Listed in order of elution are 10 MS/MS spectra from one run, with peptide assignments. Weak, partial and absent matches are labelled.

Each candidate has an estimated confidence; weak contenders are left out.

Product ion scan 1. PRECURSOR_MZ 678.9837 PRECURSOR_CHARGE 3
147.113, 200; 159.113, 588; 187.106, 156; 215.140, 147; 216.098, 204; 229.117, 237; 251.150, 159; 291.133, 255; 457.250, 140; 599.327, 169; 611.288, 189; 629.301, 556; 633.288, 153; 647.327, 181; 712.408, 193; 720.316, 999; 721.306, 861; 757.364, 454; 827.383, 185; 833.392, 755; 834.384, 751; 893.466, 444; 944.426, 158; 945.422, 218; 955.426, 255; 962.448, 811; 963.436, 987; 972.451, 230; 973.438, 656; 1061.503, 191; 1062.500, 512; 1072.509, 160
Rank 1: IHSGSFQSQ[Deamidated]VELSNDQEK with an M+1 precursor
Assignment confidence: 0.70
Not ruled out: IHSGSFQSQ[Deamidated]VELSNDQ[Deamidated]EK 0.05; IHSGSFQSQ[Deamidated]VELSN[Deamidated]DQEK 0.05
Matched peaks, assuming the first:
ion	m/z
y1	147.113
int. QS	216.098
int. Q[Deamidated]V	229.117
b2	251.150
b6-H2O	611.288
b6	629.301
y5	633.288
y6	720.316
b7	757.364
b8-NH3	827.383
y7	833.392
b17^2	944.426
y8-NH3	945.422
b9-H2O	955.426
y8	962.448
b9	973.438
y9	1061.503
y9+i	1062.500
b10	1072.509

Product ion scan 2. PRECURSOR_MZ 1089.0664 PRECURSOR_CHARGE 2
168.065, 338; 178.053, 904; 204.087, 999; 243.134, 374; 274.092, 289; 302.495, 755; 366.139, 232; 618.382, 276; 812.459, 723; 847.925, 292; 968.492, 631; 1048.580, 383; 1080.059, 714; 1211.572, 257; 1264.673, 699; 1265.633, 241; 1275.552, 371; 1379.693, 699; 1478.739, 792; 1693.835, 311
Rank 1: LEIQSQVDSQ[Deamidated]HVGHSVLTAK
Assignment confidence: 0.85
Theoretical neutral mass: 2176.1124 Da
Matched peaks:
ion	m/z
b2	243.134
y6	618.382
y8	812.459
y10	1048.580
p-H2O^2	1080.059
y12	1264.673
y13	1379.693
y14	1478.739
y16	1693.835

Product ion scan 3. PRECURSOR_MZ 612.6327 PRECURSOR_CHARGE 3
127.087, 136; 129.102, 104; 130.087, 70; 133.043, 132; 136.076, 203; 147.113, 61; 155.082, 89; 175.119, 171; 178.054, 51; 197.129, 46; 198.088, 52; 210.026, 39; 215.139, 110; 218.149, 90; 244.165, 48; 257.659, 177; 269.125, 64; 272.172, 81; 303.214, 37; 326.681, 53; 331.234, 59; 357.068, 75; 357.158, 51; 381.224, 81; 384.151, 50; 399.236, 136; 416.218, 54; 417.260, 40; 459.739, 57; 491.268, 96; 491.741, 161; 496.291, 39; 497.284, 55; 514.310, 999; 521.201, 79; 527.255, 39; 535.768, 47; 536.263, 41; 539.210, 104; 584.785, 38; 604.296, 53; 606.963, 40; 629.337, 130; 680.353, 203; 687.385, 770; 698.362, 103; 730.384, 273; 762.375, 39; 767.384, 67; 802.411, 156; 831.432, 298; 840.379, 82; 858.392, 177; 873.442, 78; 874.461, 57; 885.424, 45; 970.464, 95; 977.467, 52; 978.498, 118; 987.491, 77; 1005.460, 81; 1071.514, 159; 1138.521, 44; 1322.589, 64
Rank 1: ELRPW[Oxidation]C[Carbamidomethyl]FTTDPNKR
Assignment confidence: 0.70
Matched peaks:
ion	m/z
imm. C(cam)	133.043
y1	175.119
a2	215.139
y4^2	257.659
y2	303.214
b3-H2O	381.224
b3	399.236
y7^2	416.218
y3	417.260
b4	496.291
y4-NH3	497.284
y4	514.310
p-NH3^3	606.963
y5	629.337
b5-H2O	680.353
b5	698.362
y6	730.384
y7	831.432
b6-H2O	840.379
b6	858.392
a7	977.467
y8	978.498
b7	1005.460
b10	1322.589

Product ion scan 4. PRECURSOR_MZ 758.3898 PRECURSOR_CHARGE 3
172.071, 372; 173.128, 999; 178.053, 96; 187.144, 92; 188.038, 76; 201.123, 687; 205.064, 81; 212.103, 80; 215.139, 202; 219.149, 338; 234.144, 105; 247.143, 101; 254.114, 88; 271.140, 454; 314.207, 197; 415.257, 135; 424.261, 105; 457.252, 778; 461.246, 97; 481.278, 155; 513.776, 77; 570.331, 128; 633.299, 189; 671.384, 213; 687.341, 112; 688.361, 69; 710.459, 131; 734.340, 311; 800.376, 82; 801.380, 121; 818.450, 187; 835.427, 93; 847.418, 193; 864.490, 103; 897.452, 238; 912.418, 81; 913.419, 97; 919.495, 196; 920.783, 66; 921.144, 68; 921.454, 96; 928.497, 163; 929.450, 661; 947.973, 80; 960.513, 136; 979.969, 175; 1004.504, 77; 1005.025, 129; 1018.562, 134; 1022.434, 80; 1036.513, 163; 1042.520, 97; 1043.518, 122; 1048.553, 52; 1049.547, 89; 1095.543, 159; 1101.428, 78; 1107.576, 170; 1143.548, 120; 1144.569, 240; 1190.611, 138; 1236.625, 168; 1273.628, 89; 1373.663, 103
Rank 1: TVLTPATNHM[Oxidation]GN[Deamidated]VTFTIPANR with an M+1 precursor
Assignment confidence: 0.85
Theoretical neutral mass: 2271.1318 Da
Matched peaks:
ion	m/z
a2	173.128
int. LT-CO	187.144
b2	201.123
int. M[Oxidation]G	205.064
int. LT	215.139
b3	314.207
b4	415.257
y4	457.252
y5	570.331
y6	671.384
b15^2	801.380
y7	818.450
y17-CH4SO^2	897.452
y8	919.495
y17^2	929.450
b18-H2O^2	947.973
y18^2	979.969
y9	1018.562
y19^2	1036.513
y11	1190.611

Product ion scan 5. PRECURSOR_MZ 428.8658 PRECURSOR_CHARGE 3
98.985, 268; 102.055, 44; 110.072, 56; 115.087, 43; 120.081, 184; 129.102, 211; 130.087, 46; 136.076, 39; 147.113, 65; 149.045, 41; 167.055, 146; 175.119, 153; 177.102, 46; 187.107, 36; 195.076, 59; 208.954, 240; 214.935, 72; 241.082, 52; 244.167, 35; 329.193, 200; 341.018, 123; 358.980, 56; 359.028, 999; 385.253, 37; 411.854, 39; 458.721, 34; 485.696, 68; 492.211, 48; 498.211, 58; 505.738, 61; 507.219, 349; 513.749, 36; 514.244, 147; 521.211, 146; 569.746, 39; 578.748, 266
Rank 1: unknown

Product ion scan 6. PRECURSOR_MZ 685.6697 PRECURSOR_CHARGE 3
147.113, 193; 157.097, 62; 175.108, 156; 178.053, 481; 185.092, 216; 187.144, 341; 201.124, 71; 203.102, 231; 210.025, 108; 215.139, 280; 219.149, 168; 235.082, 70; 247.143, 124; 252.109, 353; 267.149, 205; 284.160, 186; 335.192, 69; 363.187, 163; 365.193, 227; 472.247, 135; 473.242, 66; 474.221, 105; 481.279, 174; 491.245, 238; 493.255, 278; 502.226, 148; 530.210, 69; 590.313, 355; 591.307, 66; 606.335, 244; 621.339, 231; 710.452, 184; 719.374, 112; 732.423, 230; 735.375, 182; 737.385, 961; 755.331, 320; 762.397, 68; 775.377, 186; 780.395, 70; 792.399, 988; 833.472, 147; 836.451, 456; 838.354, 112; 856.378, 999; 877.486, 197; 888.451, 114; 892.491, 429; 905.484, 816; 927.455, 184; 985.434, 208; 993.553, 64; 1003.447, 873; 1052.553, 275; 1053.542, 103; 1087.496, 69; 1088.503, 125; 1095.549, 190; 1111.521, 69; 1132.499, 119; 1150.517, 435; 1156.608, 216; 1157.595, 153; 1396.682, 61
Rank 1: NHLQLEGLFFTN[Ammonia-loss]GEHTSK
Assignment confidence: 0.70
Matched peaks:
ion	m/z
y1	147.113
b2-NH3	235.082
b2	252.109
y3	335.192
b3	365.193
y4	472.247
b4	493.255
y9^2	502.226
b10-H2O^2	591.307
b5	606.335
b6	735.375
y7	755.331
b7-NH3	775.377
b7	792.399
y8	856.378
a8	877.486
b8-NH3	888.451
b8	905.484
y9-H2O	985.434
y9	1003.447
b9	1052.553
y10-H2O	1132.499
y10	1150.517

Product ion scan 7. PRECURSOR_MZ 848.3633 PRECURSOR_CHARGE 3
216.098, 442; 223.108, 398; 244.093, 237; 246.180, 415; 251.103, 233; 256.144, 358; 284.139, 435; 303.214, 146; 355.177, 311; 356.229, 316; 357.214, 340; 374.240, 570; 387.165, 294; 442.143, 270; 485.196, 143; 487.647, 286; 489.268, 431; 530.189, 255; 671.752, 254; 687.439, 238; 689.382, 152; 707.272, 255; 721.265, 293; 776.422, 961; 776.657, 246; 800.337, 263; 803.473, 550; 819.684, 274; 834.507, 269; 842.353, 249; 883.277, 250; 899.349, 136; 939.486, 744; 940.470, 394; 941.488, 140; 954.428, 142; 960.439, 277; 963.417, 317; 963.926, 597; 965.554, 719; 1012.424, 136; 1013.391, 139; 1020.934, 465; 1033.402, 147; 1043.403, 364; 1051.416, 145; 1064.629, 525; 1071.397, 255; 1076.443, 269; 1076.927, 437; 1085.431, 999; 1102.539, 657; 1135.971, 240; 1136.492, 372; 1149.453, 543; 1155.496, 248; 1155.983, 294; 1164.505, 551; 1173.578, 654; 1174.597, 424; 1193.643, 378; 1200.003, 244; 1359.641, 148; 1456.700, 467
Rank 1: SGAGTEDSAC[Carbamidomethyl]IPWAYYSTVDQVK plus a calcium ion in place of two protons (+37.947 Da), site not determined
Assignment confidence: 0.90
Matched peaks:
ion	m/z
b3	216.098
int. YS-CO	223.108
int. DQ	244.093
y2	246.180
int. YS	251.103
int. PW-CO	256.144
int. PW	284.139
int. PWA	355.177
y3-H2O	356.229
y3-NH3	357.214
y3	374.240
b6-H2O	485.196
y4	489.268
y6	689.382
y7	776.422
p-H2O^3	842.353
y8	939.486
y17-NH3^2	1012.424
y17^2	1020.934
y18-H2O^2	1076.443
y18-NH3^2	1076.927
y9	1102.539
y19^2	1135.971
y20-H2O^2	1155.496
y20-NH3^2	1155.983
y20^2	1164.505
y10	1173.578
y21^2	1200.003
y11	1359.641
y12	1456.700

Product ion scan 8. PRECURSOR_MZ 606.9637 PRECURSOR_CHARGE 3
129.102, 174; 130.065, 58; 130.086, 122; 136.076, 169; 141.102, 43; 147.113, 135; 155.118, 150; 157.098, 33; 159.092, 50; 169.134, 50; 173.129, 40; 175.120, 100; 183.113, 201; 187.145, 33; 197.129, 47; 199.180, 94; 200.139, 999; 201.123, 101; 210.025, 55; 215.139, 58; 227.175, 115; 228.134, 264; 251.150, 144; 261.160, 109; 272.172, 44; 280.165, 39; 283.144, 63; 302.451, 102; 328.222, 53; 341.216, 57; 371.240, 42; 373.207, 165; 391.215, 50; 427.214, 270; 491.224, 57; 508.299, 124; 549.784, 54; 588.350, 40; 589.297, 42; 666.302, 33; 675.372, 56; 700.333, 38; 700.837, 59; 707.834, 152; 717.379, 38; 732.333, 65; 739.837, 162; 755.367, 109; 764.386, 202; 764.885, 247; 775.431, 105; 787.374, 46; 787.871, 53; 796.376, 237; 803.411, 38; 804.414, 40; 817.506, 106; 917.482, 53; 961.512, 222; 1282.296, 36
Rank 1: NILFVIDVSGSM[Oxidation]WGVK plus a calcium ion in place of two protons (+37.947 Da), site not determined
Assignment confidence: 0.30
Matched peaks:
ion	m/z
y1-H2O	129.102
y1-NH3	130.086
y1	147.113
imm. W	159.092
a2	200.139
b2	228.134
b3	341.216
y12^2	666.302
y13-CH4SO^2	707.834
y13^2	739.837
y14-H2O^2	787.374
y14-NH3^2	787.871
y14^2	796.376

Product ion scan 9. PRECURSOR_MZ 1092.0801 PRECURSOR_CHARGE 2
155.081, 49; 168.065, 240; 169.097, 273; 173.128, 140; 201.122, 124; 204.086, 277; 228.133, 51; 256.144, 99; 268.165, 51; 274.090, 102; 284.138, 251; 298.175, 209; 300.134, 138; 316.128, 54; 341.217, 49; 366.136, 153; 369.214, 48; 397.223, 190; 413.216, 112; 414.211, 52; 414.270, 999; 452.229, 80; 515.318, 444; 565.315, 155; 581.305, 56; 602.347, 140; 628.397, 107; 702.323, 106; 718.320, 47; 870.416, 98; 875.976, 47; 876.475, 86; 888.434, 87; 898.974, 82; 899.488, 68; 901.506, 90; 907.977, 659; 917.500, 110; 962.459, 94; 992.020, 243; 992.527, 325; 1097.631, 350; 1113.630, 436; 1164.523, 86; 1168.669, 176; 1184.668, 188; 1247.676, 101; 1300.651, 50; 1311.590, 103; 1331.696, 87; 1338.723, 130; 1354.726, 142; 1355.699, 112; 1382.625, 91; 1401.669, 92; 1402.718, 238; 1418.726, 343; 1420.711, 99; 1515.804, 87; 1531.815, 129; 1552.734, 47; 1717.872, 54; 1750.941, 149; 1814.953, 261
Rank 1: SLPAPWLSM[Oxidation]APVSW[Oxidation]ITPGLK
Assignment confidence: 0.65
Matched peaks:
ion	m/z
int. PG	155.081
int. PA	169.097
a2	173.128
b2	201.122
int. PW-CO	256.144
int. APV	268.165
int. PW	284.138
b3	298.175
a4	341.217
b4	369.214
int. PWL	397.223
y4	414.270
int. PAPW	452.229
y5	515.318
int. PAPWL	565.315
y6	628.397
int. PWLSM[Oxidation]A	702.323
y16-CH4SO^2	875.976
y16-CH4SO^2+i	876.475
y16-H2O^2	898.974
y8-H2O	899.488
y16^2	907.977
y8	917.500
y18^2	992.020
y18^2+i	992.527
y10	1113.630
y11	1184.668
y12	1331.696
y13-CH4SO	1354.726
y13	1418.726
y14	1531.815
y15	1717.872
y16-CH4SO	1750.941
y16	1814.953

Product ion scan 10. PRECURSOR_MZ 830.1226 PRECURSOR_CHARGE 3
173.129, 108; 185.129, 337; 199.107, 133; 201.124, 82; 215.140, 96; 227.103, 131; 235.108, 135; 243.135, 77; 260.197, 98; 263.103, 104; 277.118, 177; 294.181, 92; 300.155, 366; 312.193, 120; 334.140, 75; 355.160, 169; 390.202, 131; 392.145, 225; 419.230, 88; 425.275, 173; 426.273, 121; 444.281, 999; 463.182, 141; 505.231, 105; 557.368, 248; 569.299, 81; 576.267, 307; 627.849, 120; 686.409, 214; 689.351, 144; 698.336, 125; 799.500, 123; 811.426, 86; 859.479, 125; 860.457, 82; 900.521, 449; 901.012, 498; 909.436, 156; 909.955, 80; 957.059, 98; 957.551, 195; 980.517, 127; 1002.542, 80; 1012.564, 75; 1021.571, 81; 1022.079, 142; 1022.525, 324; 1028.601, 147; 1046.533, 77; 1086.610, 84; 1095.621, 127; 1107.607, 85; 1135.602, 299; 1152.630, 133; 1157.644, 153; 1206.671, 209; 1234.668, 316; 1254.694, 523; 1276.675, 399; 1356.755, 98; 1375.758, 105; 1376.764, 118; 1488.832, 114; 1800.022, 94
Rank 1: no reliable match

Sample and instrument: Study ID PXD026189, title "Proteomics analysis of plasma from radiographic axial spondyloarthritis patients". The sample material stems from Homo sapiens. The sample: material: depleted plasma; treatment: adalimumab; clinical group: axial spondyloarthritis, non-responder. Digested with trypsin. Recorded on Q Exactive HF.